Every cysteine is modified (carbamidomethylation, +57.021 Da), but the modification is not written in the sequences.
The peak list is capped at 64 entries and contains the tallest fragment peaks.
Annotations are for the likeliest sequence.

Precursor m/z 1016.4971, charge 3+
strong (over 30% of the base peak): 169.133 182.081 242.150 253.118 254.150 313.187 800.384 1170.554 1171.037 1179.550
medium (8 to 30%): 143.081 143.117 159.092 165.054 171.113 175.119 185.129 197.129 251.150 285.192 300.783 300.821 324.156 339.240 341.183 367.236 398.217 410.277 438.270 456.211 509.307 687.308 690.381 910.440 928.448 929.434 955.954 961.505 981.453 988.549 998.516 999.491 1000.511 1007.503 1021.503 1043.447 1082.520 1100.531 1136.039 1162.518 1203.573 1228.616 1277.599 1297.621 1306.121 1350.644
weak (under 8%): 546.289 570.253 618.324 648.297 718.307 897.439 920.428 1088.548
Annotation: y1 = 182.081; int. PVG = 254.150; b22++ = 1179.550; y2 = 253.118; int. PV-CO = 169.133; int. IQ = 242.150; b7 = 800.384; b22-NH3++ = 1171.037; int. IQA = 313.187; b22-H2O++ = 1170.554; b8 = 928.448; b11 = 1228.616; int. PV = 197.129; int. GL = 171.113; b10 = 1100.531; b6 = 687.308; b9 = 999.491; b25++ = 1306.121; y7 = 690.381; int. AA = 143.081; b25-NH3++ = 1297.621; b17++ = 929.434; b19++ = 1021.503; y3 = 324.156; int. LH = 251.150; int. AL = 185.129; b21++ = 1136.039; b8-H2O = 910.440; int. PVGLA = 438.270; b10-H2O = 1082.520; y13 = 1350.644; int. KPD = 341.183; b8-NH3++ = 456.211; b24++ = 1277.599; int. GL-CO = 143.117; int. PVGLAA = 509.307; b18-H2O++ = 955.954; b17-H2O++ = 920.428
Best hit: ESGYLHIQATKPDTVGCALNDSPVGLAAY, confident
Formula: C133H207N35O45S
Theoretical neutral mass: 3046.4706 Da
Protein: Epoxide hydrolase 1 (Ephx1, P07687)
Organism: Rattus norvegicus
Neutral mass: 3046.469 Da
Specificity: one end was not made by the enzyme
Order taken from the database: E1-H6, P12-G16, A18-L19, N20-D21, P23-V24

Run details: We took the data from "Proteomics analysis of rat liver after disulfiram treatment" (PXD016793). The biological source of the sample is Rattus norvegicus. The sample: strain: Sprague-Dawley; material: liver; treatment: none (standard diet alone); dose: 0 mg/kg body weight; medium: standard diet; time: 12 weeks. Digestion was done with trypsin. The peptide ions were fragmented by HCD; the mass spectrometer was Q Exactive.